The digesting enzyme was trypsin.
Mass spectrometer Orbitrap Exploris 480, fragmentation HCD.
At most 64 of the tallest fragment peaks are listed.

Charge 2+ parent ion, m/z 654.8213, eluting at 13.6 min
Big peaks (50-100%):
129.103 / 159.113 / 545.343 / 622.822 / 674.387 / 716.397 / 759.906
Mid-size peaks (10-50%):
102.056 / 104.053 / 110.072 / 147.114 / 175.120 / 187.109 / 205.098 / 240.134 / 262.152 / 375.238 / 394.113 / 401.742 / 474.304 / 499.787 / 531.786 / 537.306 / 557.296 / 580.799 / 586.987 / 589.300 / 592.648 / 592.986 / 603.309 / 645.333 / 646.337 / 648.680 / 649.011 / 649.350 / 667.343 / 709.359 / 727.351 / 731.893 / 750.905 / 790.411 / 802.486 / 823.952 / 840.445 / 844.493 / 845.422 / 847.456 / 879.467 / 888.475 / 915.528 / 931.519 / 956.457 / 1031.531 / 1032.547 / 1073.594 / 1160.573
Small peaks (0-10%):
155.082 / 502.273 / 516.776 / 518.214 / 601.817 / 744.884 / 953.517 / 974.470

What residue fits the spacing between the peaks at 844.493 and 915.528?
The observed gap, 71.035, agrees with the residue mass of alanine (A), 71.037.

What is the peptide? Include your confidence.
MDM(ox)AKIEEAVR
Estimated confidence: 99%

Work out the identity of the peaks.
175.120: y1+; 603.309: y5+; 716.397: y6+; 844.493: y7+; 915.528: y8+; 531.786: y9++; 589.300: y10++; 394.113: b3+; 499.787: y9-CH4SO++; 1160.573: y10-NH3+; 622.822: prec-CH4SO++; 102.056: immonium E; 104.053: immonium M
Probable co-eluting peptide: SVEKGKMEAAEKEAVLSR, charge 3, m/z 654.68; its peaks: 187.109: b2+; 262.152: y2+; 375.238: y3+; 474.304: y4+; 545.343: y5+; 674.387: y6+; 802.486: y7+; 931.519: y8+; 1073.594: y10+